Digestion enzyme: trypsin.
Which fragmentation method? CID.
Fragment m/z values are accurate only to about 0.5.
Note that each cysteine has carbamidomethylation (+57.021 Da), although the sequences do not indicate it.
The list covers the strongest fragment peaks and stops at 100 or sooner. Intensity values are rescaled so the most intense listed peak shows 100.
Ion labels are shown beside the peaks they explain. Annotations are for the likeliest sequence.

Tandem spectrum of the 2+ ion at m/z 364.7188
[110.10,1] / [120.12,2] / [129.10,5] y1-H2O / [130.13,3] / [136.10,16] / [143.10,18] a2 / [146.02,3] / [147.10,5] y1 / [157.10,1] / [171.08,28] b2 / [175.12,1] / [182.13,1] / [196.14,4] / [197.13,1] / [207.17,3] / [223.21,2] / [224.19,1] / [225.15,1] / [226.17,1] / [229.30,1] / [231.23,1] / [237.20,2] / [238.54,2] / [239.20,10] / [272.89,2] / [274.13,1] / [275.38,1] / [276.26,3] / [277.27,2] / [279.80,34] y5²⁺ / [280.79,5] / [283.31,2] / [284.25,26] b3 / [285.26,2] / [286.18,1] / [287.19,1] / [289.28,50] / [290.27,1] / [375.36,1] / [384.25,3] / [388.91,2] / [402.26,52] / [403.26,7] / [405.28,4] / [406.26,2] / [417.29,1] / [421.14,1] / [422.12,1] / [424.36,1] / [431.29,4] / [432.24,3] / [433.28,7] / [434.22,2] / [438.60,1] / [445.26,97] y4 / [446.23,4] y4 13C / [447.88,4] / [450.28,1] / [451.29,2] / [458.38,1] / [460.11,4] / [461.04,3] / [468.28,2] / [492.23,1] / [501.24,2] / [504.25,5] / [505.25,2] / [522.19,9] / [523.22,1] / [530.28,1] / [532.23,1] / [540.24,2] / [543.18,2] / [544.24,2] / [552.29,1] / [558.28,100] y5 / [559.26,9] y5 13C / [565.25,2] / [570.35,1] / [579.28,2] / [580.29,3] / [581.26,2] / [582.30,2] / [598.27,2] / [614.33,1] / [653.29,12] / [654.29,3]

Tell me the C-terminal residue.
Lysine, K.

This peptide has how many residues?
Its length is 7 residues.

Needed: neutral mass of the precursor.
727.423 Da = 2 × (m/z − 1.00728).

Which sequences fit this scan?
AVLPSNK - 85%